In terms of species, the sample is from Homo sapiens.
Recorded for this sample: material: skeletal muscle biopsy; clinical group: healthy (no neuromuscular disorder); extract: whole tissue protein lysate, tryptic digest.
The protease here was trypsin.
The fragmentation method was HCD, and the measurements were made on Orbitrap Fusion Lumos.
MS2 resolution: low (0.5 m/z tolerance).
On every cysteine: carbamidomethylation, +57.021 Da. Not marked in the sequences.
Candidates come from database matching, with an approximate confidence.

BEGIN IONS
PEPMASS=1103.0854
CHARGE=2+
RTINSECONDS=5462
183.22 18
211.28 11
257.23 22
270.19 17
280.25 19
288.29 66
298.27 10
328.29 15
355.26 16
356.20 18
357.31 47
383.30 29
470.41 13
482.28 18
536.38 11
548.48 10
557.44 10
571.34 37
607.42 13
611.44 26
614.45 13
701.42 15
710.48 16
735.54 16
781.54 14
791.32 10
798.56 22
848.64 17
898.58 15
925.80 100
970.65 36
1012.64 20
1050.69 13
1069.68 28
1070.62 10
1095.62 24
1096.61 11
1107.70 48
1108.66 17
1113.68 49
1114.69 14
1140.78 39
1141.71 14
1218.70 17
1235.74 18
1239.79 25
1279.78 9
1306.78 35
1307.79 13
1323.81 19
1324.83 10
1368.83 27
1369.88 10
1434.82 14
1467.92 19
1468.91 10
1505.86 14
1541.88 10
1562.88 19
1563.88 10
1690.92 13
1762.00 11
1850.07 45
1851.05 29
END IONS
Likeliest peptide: [Formyl]-DIVPGDIVEVAVGDKVPADIR
Conf.: 55%
Other possibilities: [Formyl]-DIVPGDIVEVAVGDKVPADLR 25%
These differ only by I and L, which have the same mass.
Neutral mass: 2204.156 Da
Fragment ions (first sequence): 288.29 y2, 571.34 y5, 798.56 y7, 970.65 y9, 1069.68 y10, 1140.78 y11, 1239.79 y12, 1368.83 y13, 1467.92 y14, 791.32 y15^2+, 848.64 y16^2+, 1850.07 y18, 925.80 y18^2+, 257.23 b2, 356.20 b3, 1235.74 b12, 270.19 y2-H2O, 781.54 y7-NH3, 611.44 y12-H2O^2+, 1562.88 y15-H2O, 607.42 b6-H2O, 328.29 a3, 482.28 a5, 710.48 a7, 1070.62 y10 iso1, 1141.71 y11 iso1, 1369.88 y13 iso1, 1468.91 y14 iso1, 1563.88 y15-H2O iso1, 1851.05 y18 iso1